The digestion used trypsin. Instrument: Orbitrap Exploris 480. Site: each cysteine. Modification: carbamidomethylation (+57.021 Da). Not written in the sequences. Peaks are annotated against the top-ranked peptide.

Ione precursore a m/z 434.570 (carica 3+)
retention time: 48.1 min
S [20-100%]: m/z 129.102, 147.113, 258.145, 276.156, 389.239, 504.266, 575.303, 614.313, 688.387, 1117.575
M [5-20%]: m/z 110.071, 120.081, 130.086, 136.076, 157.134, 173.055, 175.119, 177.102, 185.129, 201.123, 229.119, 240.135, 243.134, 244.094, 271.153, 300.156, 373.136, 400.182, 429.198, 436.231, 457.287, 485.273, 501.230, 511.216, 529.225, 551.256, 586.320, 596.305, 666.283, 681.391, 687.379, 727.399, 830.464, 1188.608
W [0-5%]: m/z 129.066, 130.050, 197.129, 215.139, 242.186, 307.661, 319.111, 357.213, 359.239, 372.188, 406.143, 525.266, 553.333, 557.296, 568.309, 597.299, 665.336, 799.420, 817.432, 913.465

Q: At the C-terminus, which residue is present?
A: The residue is lysine (K).

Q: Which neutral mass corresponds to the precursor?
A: Computed: 1300.688 Da. Method: (m/z − 1.00728) × 3.

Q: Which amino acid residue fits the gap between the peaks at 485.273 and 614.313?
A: Gap 129.040: glutamate (E), residue mass 129.043.

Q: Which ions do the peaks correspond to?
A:
129.066: internal GA
129.102: y1-H2O
130.086: y1-NH3
147.113: y1
157.134: internal LA-CO
173.055: internal DG
185.129: internal LA
201.123: internal DI-CO
215.139: internal EL-CO
229.119: internal DI
242.186: b2
243.134: internal EL
244.094: internal DGA
258.145: y2-H2O
276.156: y2
300.156: internal LAD
307.661: b6 2+
357.213: b3
372.188: internal KDGA
373.136: internal DGAE
389.239: y3
429.198: internal ELAD
485.273: b5
504.266: y4
557.296: y5-H2O
575.303: y5
586.320: a6
596.305: b6-H2O
614.313: b6
688.387: y6
727.399: b7
799.420: y7-H2O
817.432: y7
913.465: b9
1188.608: y11

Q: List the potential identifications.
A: LKDGAELADIEK
Estimated confidence: confident

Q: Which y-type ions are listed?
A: y1, y2, y3, y4, y5, y6, y7 and y11.

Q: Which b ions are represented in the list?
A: b2, b3, b5, b6, b7 and b9.

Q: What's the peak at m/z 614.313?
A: You are looking at b6 at m/z 614.313, which corresponds to the first 6 residues (LKDGAE), charge 1+.